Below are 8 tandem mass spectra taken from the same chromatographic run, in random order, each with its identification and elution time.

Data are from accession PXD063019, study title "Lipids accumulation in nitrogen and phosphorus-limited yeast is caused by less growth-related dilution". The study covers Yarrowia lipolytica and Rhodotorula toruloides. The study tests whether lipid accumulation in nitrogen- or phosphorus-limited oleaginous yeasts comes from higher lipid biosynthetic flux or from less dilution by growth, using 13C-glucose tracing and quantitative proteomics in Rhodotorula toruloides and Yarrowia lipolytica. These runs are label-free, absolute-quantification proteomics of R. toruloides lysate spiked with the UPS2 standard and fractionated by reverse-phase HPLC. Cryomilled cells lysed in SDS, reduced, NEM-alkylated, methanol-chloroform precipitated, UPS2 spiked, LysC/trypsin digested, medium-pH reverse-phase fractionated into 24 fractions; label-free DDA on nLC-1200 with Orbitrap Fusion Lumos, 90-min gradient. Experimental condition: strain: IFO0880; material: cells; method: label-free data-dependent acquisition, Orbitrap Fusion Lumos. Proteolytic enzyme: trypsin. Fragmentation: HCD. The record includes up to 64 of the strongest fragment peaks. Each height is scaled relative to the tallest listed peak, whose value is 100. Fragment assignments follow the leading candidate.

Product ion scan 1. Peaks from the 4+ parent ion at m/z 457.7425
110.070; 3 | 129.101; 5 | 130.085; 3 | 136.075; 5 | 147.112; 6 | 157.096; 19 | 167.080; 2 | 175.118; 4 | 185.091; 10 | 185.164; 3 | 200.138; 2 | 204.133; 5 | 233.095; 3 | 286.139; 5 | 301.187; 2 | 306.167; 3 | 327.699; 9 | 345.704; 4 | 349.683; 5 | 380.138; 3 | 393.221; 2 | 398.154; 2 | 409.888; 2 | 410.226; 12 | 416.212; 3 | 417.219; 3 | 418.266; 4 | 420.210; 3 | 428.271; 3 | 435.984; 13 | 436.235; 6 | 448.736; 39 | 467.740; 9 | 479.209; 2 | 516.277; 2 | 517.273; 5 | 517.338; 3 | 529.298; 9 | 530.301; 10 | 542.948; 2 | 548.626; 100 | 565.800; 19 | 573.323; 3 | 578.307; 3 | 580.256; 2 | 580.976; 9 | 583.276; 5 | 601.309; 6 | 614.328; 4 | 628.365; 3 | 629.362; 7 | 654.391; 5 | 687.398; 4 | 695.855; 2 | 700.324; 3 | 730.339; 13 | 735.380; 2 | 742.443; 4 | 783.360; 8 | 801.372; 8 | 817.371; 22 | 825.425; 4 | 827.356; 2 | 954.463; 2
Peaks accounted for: y13+++ at 548.626, a2 at 157.096, y9++ at 565.800, y14++++ at 435.984, y6++ at 410.226, b2 at 185.091, y14+++ at 580.976, y7++ at 467.740, y14++++ 13C at 436.235, b5 at 601.309, y8++ at 517.273, b6++ at 349.683, Imm-Y at 136.075, y1 at 175.118, y10++ at 614.328, y5++ at 345.704, y3 at 428.271, b2-H2O at 167.080, y12+++ at 516.277, y11++ at 695.855, y10+++ at 409.888
Peptide: SPPRYPPVDEYVPRR (confidence 0.99)
Eluted at 43.2 min

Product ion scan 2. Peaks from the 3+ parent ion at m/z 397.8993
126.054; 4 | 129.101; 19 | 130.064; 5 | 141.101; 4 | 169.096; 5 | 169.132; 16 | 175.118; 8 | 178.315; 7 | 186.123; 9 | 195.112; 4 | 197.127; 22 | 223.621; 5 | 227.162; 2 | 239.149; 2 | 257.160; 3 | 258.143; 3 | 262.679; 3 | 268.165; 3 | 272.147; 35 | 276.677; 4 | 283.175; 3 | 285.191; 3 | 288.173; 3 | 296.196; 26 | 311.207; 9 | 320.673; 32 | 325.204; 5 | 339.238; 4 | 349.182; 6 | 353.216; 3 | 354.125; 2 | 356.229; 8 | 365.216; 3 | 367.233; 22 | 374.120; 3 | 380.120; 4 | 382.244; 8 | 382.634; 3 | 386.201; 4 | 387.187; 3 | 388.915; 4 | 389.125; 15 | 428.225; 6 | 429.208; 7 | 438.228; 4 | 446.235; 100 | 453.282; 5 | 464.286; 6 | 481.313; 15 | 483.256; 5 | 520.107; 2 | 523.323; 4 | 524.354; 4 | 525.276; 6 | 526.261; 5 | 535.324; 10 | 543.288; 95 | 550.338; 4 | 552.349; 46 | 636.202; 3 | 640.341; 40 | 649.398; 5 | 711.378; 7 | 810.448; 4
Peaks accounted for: y4 at 446.235, y5 at 543.288, b6 at 552.349, y6 at 640.341, y5++ at 272.147, y6++ at 320.673, internal PVV at 296.196, internal PV at 197.127, internal PVVA at 367.233, internal PV-CO at 169.132, b5 at 481.313, b6-NH3 at 535.324, b2 at 186.123, b4 at 382.244, y1 at 175.118, y4-NH3 at 429.208, y7 at 711.378, y3 at 349.182, y4-H2O at 428.225, y5-H2O at 525.276, b5-NH3 at 464.286, y5-NH3 at 526.261, b7 at 649.398, y4++ at 223.621, b7++ at 325.204, b2-NH3 at 169.096, a6 at 524.354, b6++ at 276.677, internal PP at 195.112, y8 at 810.448, b3 at 283.175, b4-NH3 at 365.216, b6-NH3++ at 268.165
Peptide: GKPVVAPPPSSR (confidence 0.99)
Eluted at 21.7 min

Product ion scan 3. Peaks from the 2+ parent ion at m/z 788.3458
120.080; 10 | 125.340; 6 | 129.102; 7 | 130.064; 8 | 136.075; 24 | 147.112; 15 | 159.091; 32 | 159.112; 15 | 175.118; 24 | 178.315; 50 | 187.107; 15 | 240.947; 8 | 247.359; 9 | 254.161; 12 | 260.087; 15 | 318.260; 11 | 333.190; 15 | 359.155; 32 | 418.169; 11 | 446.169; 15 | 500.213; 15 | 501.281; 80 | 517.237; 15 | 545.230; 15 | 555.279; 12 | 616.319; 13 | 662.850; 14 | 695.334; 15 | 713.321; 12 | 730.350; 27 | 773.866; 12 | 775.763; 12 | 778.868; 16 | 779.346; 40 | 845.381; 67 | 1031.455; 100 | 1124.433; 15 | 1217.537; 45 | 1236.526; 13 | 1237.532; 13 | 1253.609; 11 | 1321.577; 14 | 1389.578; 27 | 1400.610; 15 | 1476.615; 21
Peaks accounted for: y8 at 1031.455, y4 at 501.281, y7 at 845.381, y9 at 1217.537, precursor-H2O++ at 779.346, Imm-W at 159.091, b4 at 359.155, y6 at 730.350, y11 at 1389.578, y12 at 1476.615, y1 at 147.112, internal SGD at 260.087, b5 at 545.230, internal SGDW at 446.169, a5 at 517.237, y2 at 333.190, b2 at 187.107, a2 at 159.112, y6-NH3 at 713.321, y1-H2O at 129.102
Peptide: VSGDWWDNDPAWK (confidence 0.99)
Eluted at 67.7 min

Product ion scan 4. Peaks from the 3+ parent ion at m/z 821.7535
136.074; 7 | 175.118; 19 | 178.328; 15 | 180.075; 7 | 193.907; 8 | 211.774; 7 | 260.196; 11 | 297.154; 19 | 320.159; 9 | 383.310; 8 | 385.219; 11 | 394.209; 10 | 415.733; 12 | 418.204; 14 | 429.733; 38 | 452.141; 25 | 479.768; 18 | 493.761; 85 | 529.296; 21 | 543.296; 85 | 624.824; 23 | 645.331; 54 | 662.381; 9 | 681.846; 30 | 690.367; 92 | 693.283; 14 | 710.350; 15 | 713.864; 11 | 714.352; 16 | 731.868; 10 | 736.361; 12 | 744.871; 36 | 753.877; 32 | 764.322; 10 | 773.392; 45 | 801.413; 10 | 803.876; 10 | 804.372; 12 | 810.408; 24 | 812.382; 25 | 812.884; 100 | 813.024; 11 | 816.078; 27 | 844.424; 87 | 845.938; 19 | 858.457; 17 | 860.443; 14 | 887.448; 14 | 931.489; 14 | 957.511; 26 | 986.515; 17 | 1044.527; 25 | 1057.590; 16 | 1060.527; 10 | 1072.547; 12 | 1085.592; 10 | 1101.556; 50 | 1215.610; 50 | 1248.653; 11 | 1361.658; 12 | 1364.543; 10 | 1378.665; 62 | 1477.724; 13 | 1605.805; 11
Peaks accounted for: b6 at 690.367, y8 at 844.424, b9++ at 493.761, b10++ at 543.296, y13 at 1378.665, y6 at 645.331, y11 at 1101.556, y12 at 1215.610, y7 at 773.392, b8++ at 429.733, b14-H2O++ at 744.871, b14++ at 753.877, b12++ at 681.846, precursor-NH3+++ at 816.078, y9 at 957.511, y10 at 1044.527, b15++ at 810.408, b11++ at 624.824, y1 at 175.118, internal PAQ at 297.154, b16++ at 845.938, b8 at 858.457, b9 at 986.515, a10 at 1057.590, b13++ at 710.350, y17++ at 887.448, y3 at 418.204, y14 at 1477.724, y13-NH3 at 1361.658, b3 at 385.219, b11 at 1248.653, y15 at 1605.805, b10 at 1085.592, b15-H2O++ at 801.413, b7++ at 394.209, Imm-Y at 136.074
Peptide: LDRPAHPAQVYNGSLAQGAVQDR (confidence 0.99)
Eluted at 38.6 min

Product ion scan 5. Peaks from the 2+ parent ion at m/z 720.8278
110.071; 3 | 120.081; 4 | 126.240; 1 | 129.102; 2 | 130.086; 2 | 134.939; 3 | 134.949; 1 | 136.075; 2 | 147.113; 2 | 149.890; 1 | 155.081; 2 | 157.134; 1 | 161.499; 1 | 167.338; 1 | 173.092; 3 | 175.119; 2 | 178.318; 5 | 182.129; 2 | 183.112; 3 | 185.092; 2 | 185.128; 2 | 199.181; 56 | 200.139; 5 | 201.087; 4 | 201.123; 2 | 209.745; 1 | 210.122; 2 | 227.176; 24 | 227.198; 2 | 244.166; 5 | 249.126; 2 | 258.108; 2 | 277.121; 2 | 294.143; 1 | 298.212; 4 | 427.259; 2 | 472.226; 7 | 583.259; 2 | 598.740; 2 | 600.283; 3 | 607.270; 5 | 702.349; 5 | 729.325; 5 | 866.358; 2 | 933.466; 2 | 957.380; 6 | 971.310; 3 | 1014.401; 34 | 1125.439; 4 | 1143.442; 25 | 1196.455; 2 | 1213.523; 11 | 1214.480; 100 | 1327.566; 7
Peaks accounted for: y9 at 1214.480, a2 at 199.181, y7 at 1014.401, y8 at 1143.442, b2 at 227.176, y10 at 1327.566, y3 at 472.226, y6 at 957.380, y2 at 244.166, y5 at 729.325, y8-H2O at 1125.439, internal AE at 201.087, b3 at 298.212, internal AE-CO at 173.092, y4 at 600.283, y1-H2O at 129.102, y4-NH3 at 583.259, y1-NH3 at 130.086, y1 at 147.113, y9-H2O++ at 598.740, internal EQ at 258.108, internal IA at 185.128, b4 at 427.259, internal IA-CO at 157.134
Peptide: IIAEGC[+125.0477]EQC[+125.0477]PK (confidence 0.99)
Eluted at 49.0 min

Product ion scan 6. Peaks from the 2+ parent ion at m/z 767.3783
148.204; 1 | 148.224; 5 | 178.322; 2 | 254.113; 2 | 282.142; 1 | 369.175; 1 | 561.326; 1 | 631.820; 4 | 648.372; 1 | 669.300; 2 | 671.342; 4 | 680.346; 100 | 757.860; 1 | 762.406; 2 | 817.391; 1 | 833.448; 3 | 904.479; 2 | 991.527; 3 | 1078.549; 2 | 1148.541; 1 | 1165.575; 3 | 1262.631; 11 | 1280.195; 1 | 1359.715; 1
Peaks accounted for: y14++ at 680.346, y13 at 1262.631, y14-H2O++ at 671.342, y13++ at 631.820, y10 at 991.527, y12 at 1165.575, y8 at 833.448, y11 at 1078.549, y9 at 904.479, y7 at 762.406, b3-H2O at 254.113, y6 at 648.372, y5 at 561.326, y12-NH3 at 1148.541, internal SPP at 282.142, b4 at 369.175
Peptide: SSPPSSSAANSATLTR (confidence 0.99)
Eluted at 26.6 min

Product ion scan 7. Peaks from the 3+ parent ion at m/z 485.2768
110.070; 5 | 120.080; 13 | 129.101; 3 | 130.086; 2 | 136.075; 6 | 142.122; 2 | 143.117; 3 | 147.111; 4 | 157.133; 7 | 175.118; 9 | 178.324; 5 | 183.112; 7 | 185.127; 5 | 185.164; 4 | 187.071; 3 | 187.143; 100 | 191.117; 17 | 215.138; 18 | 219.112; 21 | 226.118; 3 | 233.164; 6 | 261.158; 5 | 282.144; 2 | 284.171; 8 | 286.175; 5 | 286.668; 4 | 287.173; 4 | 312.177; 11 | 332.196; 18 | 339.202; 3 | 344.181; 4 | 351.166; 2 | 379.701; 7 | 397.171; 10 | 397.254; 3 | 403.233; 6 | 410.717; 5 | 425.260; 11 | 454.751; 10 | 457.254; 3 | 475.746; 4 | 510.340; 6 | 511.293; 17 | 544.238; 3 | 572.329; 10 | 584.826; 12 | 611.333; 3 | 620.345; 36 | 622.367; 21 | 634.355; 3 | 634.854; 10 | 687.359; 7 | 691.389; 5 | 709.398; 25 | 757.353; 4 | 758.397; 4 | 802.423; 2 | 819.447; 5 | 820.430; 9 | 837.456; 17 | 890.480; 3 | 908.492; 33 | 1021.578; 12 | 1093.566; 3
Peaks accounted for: a2 at 187.143, y11++ at 620.345, y8 at 908.492, y6 at 709.398, y5 at 622.367, internal AF at 219.112, b2 at 215.138, internal IAF at 332.196, y9++ at 511.293, y7 at 837.456, internal AF-CO at 191.117, Imm-F at 120.080, y10++ at 584.826, y9 at 1021.578, y8++ at 454.751, y7-NH3 at 820.430, y2 at 284.171, internal IA-CO at 157.133, internal AFLA at 403.233, internal FL-CO at 233.164, internal FL at 261.158, internal IA at 185.127, Imm-H at 110.070, b3 at 286.175, y7-NH3++ at 410.717, y6-H2O at 691.389, y7-H2O at 819.447, y1 at 147.111, internal PQ at 226.118, y3 at 397.254, y1-H2O at 129.101, y11-H2O++ at 611.333, internal PQL at 339.202, y8-H2O at 890.480, y1-NH3 at 130.086
Peptide: TIAFLAQSPQLHK (confidence 0.99)
Eluted at 56.9 min

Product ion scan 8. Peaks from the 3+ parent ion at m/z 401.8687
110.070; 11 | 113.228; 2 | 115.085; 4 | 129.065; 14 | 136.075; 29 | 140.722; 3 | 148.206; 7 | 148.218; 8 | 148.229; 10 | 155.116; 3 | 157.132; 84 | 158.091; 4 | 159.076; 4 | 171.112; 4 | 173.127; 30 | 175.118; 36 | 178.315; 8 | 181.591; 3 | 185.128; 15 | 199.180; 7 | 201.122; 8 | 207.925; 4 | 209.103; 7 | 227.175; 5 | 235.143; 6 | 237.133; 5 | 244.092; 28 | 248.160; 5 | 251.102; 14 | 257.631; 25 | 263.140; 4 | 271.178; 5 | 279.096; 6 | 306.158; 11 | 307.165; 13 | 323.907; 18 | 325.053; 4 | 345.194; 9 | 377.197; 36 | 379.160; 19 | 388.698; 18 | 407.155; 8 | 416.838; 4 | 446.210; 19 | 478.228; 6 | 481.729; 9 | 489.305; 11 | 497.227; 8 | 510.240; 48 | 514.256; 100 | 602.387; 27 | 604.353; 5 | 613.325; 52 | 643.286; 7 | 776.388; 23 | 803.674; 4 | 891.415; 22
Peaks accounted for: y4 at 514.256, a2 at 157.132, y5 at 613.325, y9++ at 510.240, y3 at 377.197, y1 at 175.118, Imm-Y at 136.075, internal GAD at 244.092, y4++ at 257.631, y6 at 776.388, y7 at 891.415, y7++ at 446.210, y6++ at 388.698, b2 at 185.128, internal DY-CO at 251.102, internal GA at 129.065, y5++ at 307.165, y2 at 306.158, Imm-H at 110.070, y8++ at 481.729, y4-NH3 at 497.227, internal GADY at 407.155, internal HA at 209.103, internal YV-CO at 235.143, internal DY at 279.096, internal VH at 237.133, internal YV at 263.140, internal LG at 171.112, y1-NH3 at 158.091
Peptide: ALGADYVHAMR (confidence 0.99)
Eluted at 40.0 min